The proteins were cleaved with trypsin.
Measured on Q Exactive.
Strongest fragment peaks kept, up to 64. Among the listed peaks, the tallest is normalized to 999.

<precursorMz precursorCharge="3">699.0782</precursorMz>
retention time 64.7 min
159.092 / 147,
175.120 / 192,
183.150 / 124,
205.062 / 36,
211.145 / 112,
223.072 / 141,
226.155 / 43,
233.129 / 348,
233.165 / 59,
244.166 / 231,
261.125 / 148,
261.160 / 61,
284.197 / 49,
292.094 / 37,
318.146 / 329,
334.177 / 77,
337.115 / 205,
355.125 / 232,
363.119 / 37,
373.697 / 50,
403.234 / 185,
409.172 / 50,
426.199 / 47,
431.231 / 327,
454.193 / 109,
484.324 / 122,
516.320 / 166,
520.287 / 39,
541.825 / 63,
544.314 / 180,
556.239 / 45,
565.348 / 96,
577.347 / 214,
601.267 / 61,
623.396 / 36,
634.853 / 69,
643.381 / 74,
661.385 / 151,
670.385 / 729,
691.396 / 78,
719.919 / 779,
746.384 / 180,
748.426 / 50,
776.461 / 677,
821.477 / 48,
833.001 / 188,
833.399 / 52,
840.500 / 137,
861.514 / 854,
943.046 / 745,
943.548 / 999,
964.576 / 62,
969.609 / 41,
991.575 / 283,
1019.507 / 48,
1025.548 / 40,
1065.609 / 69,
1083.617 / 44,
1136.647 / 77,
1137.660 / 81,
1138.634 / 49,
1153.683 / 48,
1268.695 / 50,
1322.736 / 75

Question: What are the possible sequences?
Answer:
  IPYGLLVWATGNAVRPIVR	high, 99%

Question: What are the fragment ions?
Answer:
159.092  immonium W
175.120  y_1
183.150  a_2
211.145  b_2
233.129  int. PY-CO
261.125  int. PY
284.197  int. GLL
318.146  int. PYG
334.177  int. YGL
403.234  a_4
431.231  b_4
484.324  y_4
516.320  a_5
541.825  y_10 2+
544.314  b_5
577.347  y_11 2+
623.396  y_5-NH3
643.381  int. PYGLLV
661.385  y_12-H2O 2+
670.385  y_12 2+
719.919  y_13 2+
776.461  y_14 2+
833.001  y_15 2+
861.514  y_16 2+
943.046  y_17 2+
943.548  y_17 2+ 13C
964.576  y_9-NH3
991.575  y_18 2+
1065.609  y_10-NH3
1136.647  y_11-NH3
1137.660  y_11-NH3 13C
1153.683  y_11
1322.736  y_12-NH3

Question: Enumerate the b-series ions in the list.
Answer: b2, b4 and b5.